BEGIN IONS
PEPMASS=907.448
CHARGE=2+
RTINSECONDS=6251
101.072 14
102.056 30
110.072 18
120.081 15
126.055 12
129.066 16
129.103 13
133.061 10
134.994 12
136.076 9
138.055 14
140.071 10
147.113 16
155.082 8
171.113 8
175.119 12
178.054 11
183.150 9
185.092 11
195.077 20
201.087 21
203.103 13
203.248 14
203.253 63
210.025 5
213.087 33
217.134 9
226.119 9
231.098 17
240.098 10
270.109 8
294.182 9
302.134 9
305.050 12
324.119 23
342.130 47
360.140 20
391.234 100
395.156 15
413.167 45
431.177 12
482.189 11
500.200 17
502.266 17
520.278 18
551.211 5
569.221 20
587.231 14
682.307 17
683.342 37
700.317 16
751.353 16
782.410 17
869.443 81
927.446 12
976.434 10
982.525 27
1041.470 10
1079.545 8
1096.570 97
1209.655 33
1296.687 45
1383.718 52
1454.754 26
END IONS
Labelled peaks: {"y1": 147.113, "y2": 294.182, "y3": 391.234, "y4": 520.278, "y5": 683.342, "y6": 782.410, "y7": 869.443, "y8": 982.525, "y9": 1096.570, "y10": 1209.655, "y11": 1296.687, "y12": 1383.718, "y13": 1454.754, "b2": 231.098, "b3": 360.140, "b4": 431.177, "y1-H2O": 129.103, "y4-H2O": 502.266, "y9-NH3": 1079.545, "b2-H2O": 213.087, "b3-H2O": 342.130, "b4-H2O": 413.167, "b5-H2O": 500.200, "b6-H2O": 587.231, "b7-H2O": 700.317, "b9-H2O": 927.446, "a1": 102.056, "a2": 203.103, "internal EA": 201.087, "internal TEA": 302.134, "Imm-F": 120.081, "Imm-Y": 136.076}
Proposed peptides:
1) ETEASSINLSVYEPFK (prob. 99%)
Molecular formula: C81H124N18O29 | Bond coverage: 14 of 15 | From protein: Zinc finger protein 532 (ZNF532, Q9HCE3) | Position in protein: 204-219 | Organism: Homo sapiens | Precursor neutral mass: 1812.881 Da | Residues whose order the peaks leave open: E1-T2

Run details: Sample organism: Homo sapiens. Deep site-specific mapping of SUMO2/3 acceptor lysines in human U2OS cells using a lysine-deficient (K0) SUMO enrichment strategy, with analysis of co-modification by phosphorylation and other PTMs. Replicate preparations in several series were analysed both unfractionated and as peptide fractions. Sample details: strain: U2OS; material: cells; method: Q Exactive HF. Digestion of the proteins employed trypsin. Peptide fragmentation: HCD.